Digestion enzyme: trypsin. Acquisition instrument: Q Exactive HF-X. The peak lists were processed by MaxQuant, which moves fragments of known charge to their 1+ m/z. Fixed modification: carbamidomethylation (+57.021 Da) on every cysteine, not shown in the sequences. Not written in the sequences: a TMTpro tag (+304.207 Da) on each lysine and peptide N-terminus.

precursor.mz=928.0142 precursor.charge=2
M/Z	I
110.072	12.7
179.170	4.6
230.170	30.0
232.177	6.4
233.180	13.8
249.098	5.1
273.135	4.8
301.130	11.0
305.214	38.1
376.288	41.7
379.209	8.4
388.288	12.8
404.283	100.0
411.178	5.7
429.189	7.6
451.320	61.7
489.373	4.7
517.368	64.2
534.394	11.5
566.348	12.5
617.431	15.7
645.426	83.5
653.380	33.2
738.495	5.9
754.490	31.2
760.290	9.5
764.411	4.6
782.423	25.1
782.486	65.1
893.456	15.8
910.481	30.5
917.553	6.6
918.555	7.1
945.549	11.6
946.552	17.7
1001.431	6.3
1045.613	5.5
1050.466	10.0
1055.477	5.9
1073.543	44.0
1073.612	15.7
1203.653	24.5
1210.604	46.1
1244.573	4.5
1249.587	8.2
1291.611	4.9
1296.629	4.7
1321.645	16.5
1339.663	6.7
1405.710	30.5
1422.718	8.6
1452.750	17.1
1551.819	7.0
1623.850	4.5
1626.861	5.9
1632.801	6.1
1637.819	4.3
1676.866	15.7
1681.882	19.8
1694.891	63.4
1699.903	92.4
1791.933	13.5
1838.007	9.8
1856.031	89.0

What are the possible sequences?
VLQHYQESDK (prob. 99%)

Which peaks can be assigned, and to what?
mz,ion
110.072,imm(H)
273.135,int HY-CO
301.130,int HY
305.214,whole tag
376.288,a1
379.209,int LQH
404.283,b1
429.189,int QHY
451.320,y1
489.373,a2
517.368,b2
566.348,y2
617.431,a3
645.426,b3
653.380,y3
754.490,a4
764.411,y4-H2O
782.423,y4
782.486,b4
893.456,y5-NH3
910.481,y5
917.553,a5
918.555,a5 13C
945.549,b5
1045.613,a6
1073.543,y6
1073.612,b6
1210.604,y7
1321.645,y8-NH3

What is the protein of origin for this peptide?
Mitochondrial carrier homolog 2 (MTCH2, Q9Y6C9), residues 91 to 100.